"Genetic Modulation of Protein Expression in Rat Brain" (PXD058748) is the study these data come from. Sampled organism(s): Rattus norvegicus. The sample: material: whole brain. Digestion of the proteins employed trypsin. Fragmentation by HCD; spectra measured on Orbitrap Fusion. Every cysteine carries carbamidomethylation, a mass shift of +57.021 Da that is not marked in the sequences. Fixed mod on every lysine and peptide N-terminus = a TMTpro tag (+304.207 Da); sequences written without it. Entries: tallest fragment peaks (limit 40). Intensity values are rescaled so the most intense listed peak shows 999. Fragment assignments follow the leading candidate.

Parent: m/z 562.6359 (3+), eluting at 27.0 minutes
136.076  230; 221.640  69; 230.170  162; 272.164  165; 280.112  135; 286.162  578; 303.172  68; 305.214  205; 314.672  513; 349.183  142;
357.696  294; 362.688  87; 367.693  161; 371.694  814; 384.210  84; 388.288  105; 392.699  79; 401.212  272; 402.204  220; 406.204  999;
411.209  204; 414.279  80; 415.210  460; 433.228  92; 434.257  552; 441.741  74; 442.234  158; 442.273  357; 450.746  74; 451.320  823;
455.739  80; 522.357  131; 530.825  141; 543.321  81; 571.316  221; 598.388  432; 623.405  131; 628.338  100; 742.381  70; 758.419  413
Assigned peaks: 406.204 b5-H2O++ | 451.320 y1 | 371.694 b4++ | 286.162 b2++ | 434.257 b1 | 314.672 b3++ | 415.210 b5++ | 598.388 y2 | 758.419 y3 | 571.316 b2 | 305.214 whole tag | 628.338 b3 | 362.688 b4-H2O++ | 543.321 a2 | 455.739 b6-H2O++ | 742.381 b4
Peptide: EHGNSVCFK
Estimated confidence: 99%
Elemental formula: C61[13C]14H118N16[15N]4O21S
Explained intensity: 64%
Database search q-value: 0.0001
Source protein: Potassium/sodium hyperpolarization-activated cyclic nucleotide-gated channel 1 (Hcn1, Q9JKB0)
Location: 49-57